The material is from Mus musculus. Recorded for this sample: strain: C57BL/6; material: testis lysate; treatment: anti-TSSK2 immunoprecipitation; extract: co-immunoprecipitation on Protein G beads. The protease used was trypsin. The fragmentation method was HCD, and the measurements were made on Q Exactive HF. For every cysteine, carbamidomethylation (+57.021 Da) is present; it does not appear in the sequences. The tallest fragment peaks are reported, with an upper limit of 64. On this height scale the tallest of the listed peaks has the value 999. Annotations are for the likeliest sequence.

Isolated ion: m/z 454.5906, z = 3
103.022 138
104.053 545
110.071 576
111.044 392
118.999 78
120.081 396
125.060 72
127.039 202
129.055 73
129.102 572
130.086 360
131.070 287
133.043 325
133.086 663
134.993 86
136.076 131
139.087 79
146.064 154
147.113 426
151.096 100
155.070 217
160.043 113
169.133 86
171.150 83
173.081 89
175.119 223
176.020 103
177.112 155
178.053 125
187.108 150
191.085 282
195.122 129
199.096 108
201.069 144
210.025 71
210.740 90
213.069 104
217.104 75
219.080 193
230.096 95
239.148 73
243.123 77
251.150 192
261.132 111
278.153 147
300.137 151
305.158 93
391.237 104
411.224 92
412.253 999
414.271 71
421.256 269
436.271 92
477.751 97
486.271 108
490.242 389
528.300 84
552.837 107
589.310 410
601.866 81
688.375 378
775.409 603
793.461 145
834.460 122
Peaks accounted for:
104.053	immonium M
110.071	immonium H
129.102	y1-H2O
130.086	y1-NH3
133.043	a1
147.113	y1
230.096	a2
278.153	y2
391.237	y3
477.751	b8-NH3 2+
486.271	b8 2+
528.300	y4
552.837	y9 2+
834.460	b7
Putative peptide: CPPRLPLHLMK, 0.99
PTMs: only the fixed ones; Intensity explained: 28%; Cleavages seen: 5 of 10; Protein match: WD repeat-containing protein 62 (Wdr62, Q3U3T8); Location: 1132-1142; Protein's organism: Mus musculus; Precursor neutral mass: 1360.750 Da; Order not fixed by the main ion series: C1-P2, P3-L7